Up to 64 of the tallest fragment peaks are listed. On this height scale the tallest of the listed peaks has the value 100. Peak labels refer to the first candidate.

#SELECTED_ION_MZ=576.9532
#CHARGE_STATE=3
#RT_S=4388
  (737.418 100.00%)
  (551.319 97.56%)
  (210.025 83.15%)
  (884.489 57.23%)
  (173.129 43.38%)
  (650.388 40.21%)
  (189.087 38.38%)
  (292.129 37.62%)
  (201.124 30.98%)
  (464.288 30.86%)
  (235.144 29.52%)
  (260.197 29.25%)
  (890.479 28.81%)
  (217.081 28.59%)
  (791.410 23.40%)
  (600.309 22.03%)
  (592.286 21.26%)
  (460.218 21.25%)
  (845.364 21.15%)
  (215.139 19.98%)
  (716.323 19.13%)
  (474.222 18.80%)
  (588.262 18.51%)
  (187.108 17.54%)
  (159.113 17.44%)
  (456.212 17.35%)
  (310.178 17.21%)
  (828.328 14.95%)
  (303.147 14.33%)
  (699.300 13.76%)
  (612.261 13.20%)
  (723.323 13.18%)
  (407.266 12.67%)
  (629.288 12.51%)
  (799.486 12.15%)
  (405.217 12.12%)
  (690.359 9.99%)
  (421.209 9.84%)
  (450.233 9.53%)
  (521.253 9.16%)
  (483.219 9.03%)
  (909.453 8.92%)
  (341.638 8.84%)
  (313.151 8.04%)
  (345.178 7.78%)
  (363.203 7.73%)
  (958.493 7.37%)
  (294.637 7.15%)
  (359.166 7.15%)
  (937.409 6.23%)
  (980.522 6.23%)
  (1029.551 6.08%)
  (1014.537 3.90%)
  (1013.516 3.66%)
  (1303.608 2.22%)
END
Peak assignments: y2 +LK (260.197) | y3 +F (407.266) | y4 +G (464.288) | y5 +S (551.319) | y6 +V (650.388) | y7 +S (737.418) | y8 +F (884.489) | b2 +SE (217.081) | b3 +K (345.178) | b4 +E (474.222) | b5 +N (588.262) | b5 2+ (294.637) | b6 +Q (716.323) | b7 +E (845.364) | b4-H2O (456.212) | b6-NH3 (699.300) | b7-NH3 (828.328) | a2 (189.087) | internal SV-CO (159.113) | internal SV (187.108) | internal SGF (292.129) | internal FSVS (421.209)
Possible sequences:
#1 SEKENQEFSVSGFLK, probability 99%
PTMs: none | Formula: C76H117N19O27 | Monoisotopic mass: 1727.8366 Da | Share of listed intensity explained: 55% | Protein's organism: Salmo salar | Order not fixed by the main ion series: S1-E2, L14-K15

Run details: The biological source of the sample is Salmo salar. Protease for the digest: trypsin. The instrument was Q Exactive.